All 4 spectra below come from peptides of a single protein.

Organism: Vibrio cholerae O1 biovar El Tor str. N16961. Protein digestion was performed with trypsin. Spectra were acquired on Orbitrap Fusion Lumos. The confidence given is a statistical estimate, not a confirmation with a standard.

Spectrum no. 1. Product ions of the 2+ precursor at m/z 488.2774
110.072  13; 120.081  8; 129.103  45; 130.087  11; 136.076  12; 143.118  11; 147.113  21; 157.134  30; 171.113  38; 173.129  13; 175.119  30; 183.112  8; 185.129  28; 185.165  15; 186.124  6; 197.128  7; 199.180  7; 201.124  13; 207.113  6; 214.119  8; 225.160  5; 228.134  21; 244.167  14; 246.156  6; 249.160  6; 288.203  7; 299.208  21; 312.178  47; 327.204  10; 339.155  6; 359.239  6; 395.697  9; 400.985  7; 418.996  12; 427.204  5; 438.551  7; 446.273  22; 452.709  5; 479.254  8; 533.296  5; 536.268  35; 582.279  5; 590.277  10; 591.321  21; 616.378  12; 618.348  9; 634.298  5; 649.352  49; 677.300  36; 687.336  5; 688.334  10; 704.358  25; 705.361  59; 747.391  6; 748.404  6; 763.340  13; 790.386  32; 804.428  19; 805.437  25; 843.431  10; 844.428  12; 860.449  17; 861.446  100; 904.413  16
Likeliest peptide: IGGVLGSSSAK - confident, 99%
Identified fragments:
147.113	y1
536.268	y6
649.352	y7
805.437	y9
171.113	b2
228.134	b3
327.204	b4
129.103	y1-H2O
130.087	y1-NH3
201.124	y2-NH3
143.118	a2
299.208	a4
214.119	int(GGV)

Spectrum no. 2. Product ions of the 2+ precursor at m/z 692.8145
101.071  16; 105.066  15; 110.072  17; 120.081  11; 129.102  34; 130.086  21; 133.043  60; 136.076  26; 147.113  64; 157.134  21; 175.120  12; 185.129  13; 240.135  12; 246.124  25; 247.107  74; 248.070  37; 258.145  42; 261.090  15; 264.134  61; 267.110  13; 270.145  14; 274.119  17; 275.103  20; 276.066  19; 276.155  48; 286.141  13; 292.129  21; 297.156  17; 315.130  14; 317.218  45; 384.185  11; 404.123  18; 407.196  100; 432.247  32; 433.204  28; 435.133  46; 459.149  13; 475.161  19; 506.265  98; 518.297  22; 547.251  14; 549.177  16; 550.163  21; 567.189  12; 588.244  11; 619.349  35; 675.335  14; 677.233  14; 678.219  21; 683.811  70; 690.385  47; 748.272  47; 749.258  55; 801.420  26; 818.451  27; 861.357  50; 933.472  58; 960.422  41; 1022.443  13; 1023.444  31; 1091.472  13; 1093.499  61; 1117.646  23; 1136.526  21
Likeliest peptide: QYC(+57.02)DQAIVMEK - confident, 99%
Identified fragments:
147.113	y1
276.155	y2
407.196	y3
506.265	y4
619.349	y5
690.385	y6
818.451	y7
933.472	y8
1093.499	y9
547.251	y9²⁺
292.129	b2
567.189	b4
129.102	y1-H2O
130.086	y1-NH3
258.145	y2-H2O
801.420	y7-NH3
274.119	b2-H2O
275.103	b2-NH3
435.133	b3-NH3
549.177	b4-H2O
550.163	b4-NH3
677.233	b5-H2O
678.219	b5-NH3
748.272	b6-H2O
749.258	b6-NH3
861.357	b7-H2O
960.422	b8-H2O
1091.472	b9-H2O
101.071	a1
264.134	a2
683.811	prec-H2O²⁺
157.134	int(AI-CO)
185.129	int(AI)
248.070	int(C(+57.02)D-CO)
261.090	int(ME)
276.066	int(C(+57.02)D)
315.130	int(DQA)
404.123	int(C(+57.02)DQ)
475.161	int(C(+57.02)DQA)
133.043	imm. C(cam)
136.076	imm. Y

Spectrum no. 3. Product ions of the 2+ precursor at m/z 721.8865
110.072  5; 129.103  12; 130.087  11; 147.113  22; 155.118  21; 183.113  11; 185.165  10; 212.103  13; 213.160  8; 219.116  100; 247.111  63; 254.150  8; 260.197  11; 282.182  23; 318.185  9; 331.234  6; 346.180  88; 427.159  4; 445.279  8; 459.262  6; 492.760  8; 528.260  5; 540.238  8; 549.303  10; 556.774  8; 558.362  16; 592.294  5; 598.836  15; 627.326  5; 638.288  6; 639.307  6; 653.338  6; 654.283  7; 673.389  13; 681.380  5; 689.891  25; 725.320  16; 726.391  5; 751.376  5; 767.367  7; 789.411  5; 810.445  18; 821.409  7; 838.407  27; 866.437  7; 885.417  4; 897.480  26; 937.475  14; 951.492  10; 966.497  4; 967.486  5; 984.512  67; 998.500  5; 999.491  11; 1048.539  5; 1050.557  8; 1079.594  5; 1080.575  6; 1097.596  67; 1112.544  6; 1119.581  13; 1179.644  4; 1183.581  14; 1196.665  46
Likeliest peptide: M(+15.99)VVLSSHDLNAIK - confident, 99%
Identified fragments:
147.113	y1
260.197	y2
331.234	y3
445.279	y4
558.362	y5
673.389	y6
810.445	y7
897.480	y8
984.512	y9
492.760	y9²⁺
1097.596	y10
549.303	y10²⁺
1196.665	y11
598.836	y11²⁺
247.111	b2
346.180	b3
459.262	b4
885.417	b8
998.500	b9
1112.544	b10
556.774	b10²⁺
1183.581	b11
592.294	b11²⁺
129.103	y1-H2O
130.087	y1-NH3
966.497	y9-H2O
967.486	y9-NH3
1079.594	y10-H2O
1080.575	y10-NH3
1179.644	y11-NH3
183.113	b2-CH4SO
282.182	b3-CH4SO
1048.539	b10-CH4SO
1119.581	b11-CH4SO
219.116	a2
318.185	a3
689.891	prec-CH4SO²⁺
185.165	int(VL-CO)
213.160	int(VL)
427.159	int(SSHD)
110.072	imm. H

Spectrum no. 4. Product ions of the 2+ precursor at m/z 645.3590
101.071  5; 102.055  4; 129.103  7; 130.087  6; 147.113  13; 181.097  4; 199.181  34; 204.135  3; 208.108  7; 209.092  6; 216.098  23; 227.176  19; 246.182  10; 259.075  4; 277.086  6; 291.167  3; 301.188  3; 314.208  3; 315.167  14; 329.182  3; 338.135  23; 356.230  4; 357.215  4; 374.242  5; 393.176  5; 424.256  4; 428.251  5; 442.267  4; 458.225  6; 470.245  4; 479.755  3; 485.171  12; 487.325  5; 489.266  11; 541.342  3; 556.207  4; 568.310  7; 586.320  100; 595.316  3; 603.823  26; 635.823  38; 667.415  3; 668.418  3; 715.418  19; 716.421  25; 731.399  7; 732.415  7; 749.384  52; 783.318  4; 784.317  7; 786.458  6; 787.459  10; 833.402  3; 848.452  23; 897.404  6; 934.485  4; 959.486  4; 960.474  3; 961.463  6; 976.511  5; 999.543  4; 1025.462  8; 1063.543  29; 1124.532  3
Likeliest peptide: LLSQVYPPTSGK - confident, 99%
Identified fragments:
147.113	y1
204.135	y2
291.167	y3
489.266	y5
586.320	y6
749.384	y7
848.452	y8
976.511	y9
1063.543	y10
227.176	b2
314.208	b3
442.267	b4
999.543	b9
129.103	y1-H2O
130.087	y1-NH3
568.310	y6-H2O
959.486	y9-NH3
479.755	y9-H2O²⁺
424.256	b4-H2O
199.181	a2
216.098	int(SQ)
315.167	int(SQV)
329.182	int(LSQ)
428.251	int(LSQV)
101.071	imm. Q
Further peaks fit a co-eluting peptide: QPEM(+15.99)APMLQVK (2+), giving y2 246.182, y3 374.242, y4 487.325, y6 715.418, y7 786.458

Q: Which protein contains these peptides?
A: Lipopolysaccharide/O-antigen transport protein (VC_0247, Q9KVA2).

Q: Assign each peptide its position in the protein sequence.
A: IGGVLGSSSAK (50-60), LLSQVYPPTSGK (99-110), MVVLSSHDLNAIK (226-238), QYCDQAIVMEK (239-249).

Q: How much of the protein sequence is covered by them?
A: 17% of the sequence (47 out of 271 residues).